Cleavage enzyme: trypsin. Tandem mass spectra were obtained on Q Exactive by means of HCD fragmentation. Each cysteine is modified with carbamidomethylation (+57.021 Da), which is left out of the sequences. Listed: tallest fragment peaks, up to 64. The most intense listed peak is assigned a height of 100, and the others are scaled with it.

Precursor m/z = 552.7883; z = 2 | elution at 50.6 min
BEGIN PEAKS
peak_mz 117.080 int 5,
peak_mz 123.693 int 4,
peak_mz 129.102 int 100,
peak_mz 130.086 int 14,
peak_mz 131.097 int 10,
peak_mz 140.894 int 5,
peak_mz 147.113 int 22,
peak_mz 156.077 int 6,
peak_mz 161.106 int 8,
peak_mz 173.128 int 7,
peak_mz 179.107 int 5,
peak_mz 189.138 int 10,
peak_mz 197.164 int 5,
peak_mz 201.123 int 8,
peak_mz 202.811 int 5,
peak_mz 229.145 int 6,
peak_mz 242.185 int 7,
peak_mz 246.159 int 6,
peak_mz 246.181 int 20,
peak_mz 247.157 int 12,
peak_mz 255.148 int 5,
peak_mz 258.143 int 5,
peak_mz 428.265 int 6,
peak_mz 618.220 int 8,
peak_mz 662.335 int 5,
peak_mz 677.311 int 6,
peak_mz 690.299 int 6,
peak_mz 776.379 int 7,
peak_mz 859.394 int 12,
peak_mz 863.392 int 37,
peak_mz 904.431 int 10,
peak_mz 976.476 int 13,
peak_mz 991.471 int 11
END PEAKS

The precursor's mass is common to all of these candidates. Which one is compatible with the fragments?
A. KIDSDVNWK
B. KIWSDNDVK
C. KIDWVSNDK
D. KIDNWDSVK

Answer: B, KIWSDNDVK.

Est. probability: 99%
Explained peaks: 147.11 -> y1, 246.18 -> y2, 677.31 -> y6, 863.39 -> y7, 976.48 -> y8, 242.19 -> b2, 428.27 -> b3, 859.39 -> b7, 129.10 -> y1-H2O, 130.09 -> y1-NH3